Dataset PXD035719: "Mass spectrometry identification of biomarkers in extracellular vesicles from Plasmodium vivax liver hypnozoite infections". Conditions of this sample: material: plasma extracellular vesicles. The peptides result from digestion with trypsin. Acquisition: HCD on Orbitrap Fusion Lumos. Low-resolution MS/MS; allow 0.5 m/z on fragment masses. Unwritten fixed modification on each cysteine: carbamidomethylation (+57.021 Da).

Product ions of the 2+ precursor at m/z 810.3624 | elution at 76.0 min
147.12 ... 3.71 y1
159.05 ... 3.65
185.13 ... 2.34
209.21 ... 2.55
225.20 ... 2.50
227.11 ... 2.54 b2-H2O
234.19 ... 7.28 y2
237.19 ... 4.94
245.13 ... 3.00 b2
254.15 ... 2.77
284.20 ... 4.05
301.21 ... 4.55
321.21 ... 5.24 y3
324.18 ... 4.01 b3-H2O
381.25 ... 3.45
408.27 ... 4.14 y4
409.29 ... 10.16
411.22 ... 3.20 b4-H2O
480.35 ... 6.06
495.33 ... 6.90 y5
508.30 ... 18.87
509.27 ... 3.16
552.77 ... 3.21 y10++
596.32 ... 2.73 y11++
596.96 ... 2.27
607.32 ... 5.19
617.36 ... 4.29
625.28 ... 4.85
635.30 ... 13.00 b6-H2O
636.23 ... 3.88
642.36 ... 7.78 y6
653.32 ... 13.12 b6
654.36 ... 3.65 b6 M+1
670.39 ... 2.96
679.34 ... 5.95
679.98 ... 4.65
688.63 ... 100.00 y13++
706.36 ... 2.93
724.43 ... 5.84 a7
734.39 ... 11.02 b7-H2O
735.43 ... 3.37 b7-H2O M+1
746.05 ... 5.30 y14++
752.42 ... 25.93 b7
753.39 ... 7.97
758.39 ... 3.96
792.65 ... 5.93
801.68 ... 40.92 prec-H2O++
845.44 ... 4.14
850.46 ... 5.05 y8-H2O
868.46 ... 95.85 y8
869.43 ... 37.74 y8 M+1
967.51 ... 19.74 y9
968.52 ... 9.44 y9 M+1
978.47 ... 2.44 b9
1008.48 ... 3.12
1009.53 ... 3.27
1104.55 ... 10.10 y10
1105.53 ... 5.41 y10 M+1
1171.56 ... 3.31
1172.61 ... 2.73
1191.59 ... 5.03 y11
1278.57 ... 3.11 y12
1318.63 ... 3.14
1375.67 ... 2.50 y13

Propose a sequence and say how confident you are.
EDPSSHVPEFSSSSK
Est. probability: 0.99
Other possibilities: none

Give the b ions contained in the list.
b2, b6, b7 and b9.

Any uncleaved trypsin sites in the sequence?
Count: 0.

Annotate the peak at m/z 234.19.
At m/z 234.19: y2, corresponding to the last 2 residues (SK), charge 1+.

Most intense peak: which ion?
The peak at m/z 688.63 is assigned to y13++, which represents the last 13 residues (PSSHVPEFSSSSK), charge 2+.